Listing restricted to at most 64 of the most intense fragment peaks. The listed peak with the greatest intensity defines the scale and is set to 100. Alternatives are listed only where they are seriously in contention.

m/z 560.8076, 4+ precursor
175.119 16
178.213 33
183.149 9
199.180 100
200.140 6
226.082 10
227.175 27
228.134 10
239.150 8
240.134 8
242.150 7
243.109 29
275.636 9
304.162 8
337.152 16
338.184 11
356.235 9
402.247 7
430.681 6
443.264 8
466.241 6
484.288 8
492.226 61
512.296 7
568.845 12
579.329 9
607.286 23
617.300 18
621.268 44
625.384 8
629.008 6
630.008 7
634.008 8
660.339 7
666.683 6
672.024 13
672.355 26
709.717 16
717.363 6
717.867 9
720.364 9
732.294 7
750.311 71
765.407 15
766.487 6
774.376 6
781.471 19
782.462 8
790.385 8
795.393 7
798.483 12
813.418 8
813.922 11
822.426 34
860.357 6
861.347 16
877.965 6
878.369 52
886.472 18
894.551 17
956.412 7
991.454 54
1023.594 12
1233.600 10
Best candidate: LLNQKPLSLK(gg)LQEEGMER
Assignment confidence: 98%
Modifications: a diglycine remnant of ubiquitin on K10; Share of listed intensity explained: 71%; Backbone bonds with an ion: 15 of 17; From protein: E3 ubiquitin-protein ligase LRSAM1 (LRSAM1, Q6UWE0); Stretches of unproven order: P6-L7, G15-M16
Assignments:
175.12 → y1
304.16 → y2
492.23 → y4
621.27 → y5
750.31 → y6
878.37 → y7
991.45 → y8
1233.60 → y9
617.30 → y9²⁺
717.36 → y11²⁺
822.43 → y13²⁺
886.47 → y14²⁺
634.01 → y15³⁺
672.02 → y16³⁺
709.72 → y17³⁺
227.18 → b2
894.55 → b8
625.38 → b10²⁺
732.29 → y6-H2O
860.36 → y7-H2O
861.35 → y7-NH3
430.68 → y7-H2O²⁺
813.42 → y13-H2O²⁺
813.92 → y13-NH3²⁺
877.97 → y14-NH3²⁺
199.18 → a2
200.14 → int(LN-CO)
228.13 → int(LN)
242.15 → int(LQ)
243.11 → int(NQ)
443.26 → int(SLK(gg))
484.29 → int(K(gg)LQ)
766.49 → int(PLSLK(gg)L)
672.36 → y16³⁺ iso1
717.87 → y11²⁺ iso1

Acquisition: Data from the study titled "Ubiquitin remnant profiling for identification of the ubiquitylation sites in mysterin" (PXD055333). The biological material was derived from Homo sapiens. Sample details: strain: HEK293T; material: cells; genotype: mysterin wild type overexpression; extract: K-ε-GG ubiquitin remnant peptide enrichment. Digestion was done with trypsin. Fragmentation was carried out by HCD, with Orbitrap Fusion Lumos as the instrument.